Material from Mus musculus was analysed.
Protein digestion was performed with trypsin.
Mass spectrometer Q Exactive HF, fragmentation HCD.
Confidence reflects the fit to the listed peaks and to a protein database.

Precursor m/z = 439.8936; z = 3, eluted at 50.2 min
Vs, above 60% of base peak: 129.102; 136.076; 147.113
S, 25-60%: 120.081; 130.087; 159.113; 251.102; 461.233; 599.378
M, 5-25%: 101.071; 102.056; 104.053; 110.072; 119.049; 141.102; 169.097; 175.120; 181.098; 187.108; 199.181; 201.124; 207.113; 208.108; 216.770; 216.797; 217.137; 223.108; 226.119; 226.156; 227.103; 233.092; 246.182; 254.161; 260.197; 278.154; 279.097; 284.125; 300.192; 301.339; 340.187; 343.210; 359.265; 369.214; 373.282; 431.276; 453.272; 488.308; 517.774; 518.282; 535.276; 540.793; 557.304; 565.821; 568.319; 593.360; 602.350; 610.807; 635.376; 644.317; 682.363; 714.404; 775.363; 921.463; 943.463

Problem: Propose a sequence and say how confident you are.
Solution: PADIPNRFEMK - 0.99

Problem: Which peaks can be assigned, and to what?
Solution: 102.06 (immonium E) | 104.05 (immonium M) | 120.08 (immonium F) | 129.10 (y1-H2O) | 130.09 (y1-NH3) | 141.10 (a2) | 147.11 (y1) | 169.10 (b2) | 278.15 (y2) | 284.13 (b3) | 461.23 (y7^2) | 517.77 (y8^2) | 610.81 (y10^2) | 644.32 (int(PNRFE)) | 921.46 (y7)

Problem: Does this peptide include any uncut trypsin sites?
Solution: Missed cleavage count: 1; located after R7.

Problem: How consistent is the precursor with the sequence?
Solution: Compared with the calculated m/z (439.8922), the error amounts to +3.2 ppm.